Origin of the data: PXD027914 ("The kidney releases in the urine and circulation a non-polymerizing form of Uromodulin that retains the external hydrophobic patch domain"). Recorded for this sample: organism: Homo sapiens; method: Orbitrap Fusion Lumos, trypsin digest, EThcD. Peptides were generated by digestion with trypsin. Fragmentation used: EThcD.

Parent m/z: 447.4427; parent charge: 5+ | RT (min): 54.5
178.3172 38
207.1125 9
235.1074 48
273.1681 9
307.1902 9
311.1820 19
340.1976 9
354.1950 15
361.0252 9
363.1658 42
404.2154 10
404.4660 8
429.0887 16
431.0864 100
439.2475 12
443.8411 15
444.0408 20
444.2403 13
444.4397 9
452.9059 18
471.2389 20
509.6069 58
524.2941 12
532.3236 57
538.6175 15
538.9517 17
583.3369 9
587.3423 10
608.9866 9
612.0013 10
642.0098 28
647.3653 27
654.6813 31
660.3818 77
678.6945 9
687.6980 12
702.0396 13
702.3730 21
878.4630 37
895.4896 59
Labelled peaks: 452.9059 [y13+++], 509.6069 [y15+++ +GI], 538.6175 [y16+++ +S], 273.1681 [z3 +AAK], 471.2389 [z9++], 608.9866 [z18+++], 642.0098 [z19+++ +V], 687.6980 [z20+++ +H], 354.1950 [b7++], 439.2475 [b9++ +GI], 311.1820 [c3 +GVH], 524.2941 [c5 +VN], 583.3369 [c12++], 647.3653 [c13++ +Q], 654.6813 [c19+++], 702.0396 [c21+++ +AA], 443.8411 [prec-H2O^5], 444.0408 [prec-NH3^5], 444.2403 [prec-NH3^5 13C], 444.4397 [prec-NH3^5 13C2], 538.9517 [y16+++ 13C], 702.3730 [c21+++ 13C]
ID: GVHVNLSGIGLTQHAPHPEAAK
Match probability: 98%
Other candidates: none in contention
Mods: none
Monoisotopic mass: 2232.1763 Da
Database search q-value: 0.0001
Measured neutral mass: 2232.177 Da